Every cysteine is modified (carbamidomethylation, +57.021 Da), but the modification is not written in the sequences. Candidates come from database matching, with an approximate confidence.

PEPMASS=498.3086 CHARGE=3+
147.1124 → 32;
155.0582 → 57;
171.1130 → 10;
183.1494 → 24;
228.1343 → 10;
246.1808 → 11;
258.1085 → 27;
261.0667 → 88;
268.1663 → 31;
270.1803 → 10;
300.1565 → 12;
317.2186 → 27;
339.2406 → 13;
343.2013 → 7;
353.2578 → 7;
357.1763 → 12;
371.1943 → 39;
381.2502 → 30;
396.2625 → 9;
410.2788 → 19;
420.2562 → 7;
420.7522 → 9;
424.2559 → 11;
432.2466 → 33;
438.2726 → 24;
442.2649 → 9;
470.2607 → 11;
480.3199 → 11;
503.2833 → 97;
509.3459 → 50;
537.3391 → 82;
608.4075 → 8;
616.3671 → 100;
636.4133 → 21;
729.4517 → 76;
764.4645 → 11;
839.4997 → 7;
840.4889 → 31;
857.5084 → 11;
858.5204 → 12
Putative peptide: VGPLGLVQLLADAVK (very strong, 99%)
Mods: none | Chemical formula: C69H121N17O19 | Calculated mass: 1491.9025 Da | Matched intensity: 74% | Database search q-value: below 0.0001 | Organism: Bdellovibrio bacteriovorus | Observed mass: 1491.904 Da | Order not fixed by the main ion series: V1-G5
Labelled peaks:
m/z 147.1124: y_1
m/z 171.1130: internal LG
m/z 228.1343: internal VQ
m/z 246.1808: y_2
m/z 258.1085: internal ADA
m/z 268.1663: internal GPL
m/z 270.1803: internal GLV
m/z 300.1565: internal LAD
m/z 317.2186: y_3
m/z 357.1763: internal ADAV
m/z 371.1943: internal LADA
m/z 381.2502: internal PLGL
m/z 396.2625: a_5
m/z 420.2562: y_8-H2O(2+)
m/z 424.2559: b_5
m/z 432.2466: y_4
m/z 480.3199: internal PLGLV
m/z 503.2833: y_5
m/z 509.3459: a_6
m/z 537.3391: b_6
m/z 616.3671: y_6
m/z 636.4133: b_7
m/z 729.4517: y_7
m/z 764.4645: b_8
m/z 839.4997: y_8-H2O
m/z 840.4889: y_8-NH3
m/z 857.5084: y_8

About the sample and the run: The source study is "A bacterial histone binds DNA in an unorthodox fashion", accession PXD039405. Sample details: organism: Bdellovibrio bacteriovorus; material: cells; extract: whole cell extract; method: Q Exactive, HCD, 120 min gradient. Digested with trypsin. Dissociation method: HCD.